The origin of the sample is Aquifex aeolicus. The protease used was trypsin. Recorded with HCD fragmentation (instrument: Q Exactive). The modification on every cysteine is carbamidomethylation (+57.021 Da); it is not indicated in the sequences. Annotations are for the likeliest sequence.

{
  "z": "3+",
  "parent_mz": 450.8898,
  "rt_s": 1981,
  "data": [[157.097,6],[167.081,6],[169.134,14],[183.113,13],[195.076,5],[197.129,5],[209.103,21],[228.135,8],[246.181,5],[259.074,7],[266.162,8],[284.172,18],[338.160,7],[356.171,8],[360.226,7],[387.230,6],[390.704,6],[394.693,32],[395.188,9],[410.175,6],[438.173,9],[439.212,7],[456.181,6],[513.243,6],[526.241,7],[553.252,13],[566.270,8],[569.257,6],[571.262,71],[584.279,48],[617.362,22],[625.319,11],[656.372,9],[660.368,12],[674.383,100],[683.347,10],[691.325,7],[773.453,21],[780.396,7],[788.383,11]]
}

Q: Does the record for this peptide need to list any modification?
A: No modification to report.

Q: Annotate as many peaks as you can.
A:
209.103  b2
266.162  y2-H2O
284.172  y2
338.160  b3-H2O
356.171  b3
390.704  y7++
438.173  int. ANDH
439.212  b4-H2O
513.243  y4
553.252  b5-H2O
566.270  y5-H2O
571.262  b5
584.279  y5
683.347  y6
780.396  y7

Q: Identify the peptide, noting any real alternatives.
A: HAFTNPVANDHK
ID confidence: 0.99

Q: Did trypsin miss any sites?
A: None present.

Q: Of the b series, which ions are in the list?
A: b2, b3 and b5.

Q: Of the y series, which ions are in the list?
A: y2, y4, y5, y6 and y7.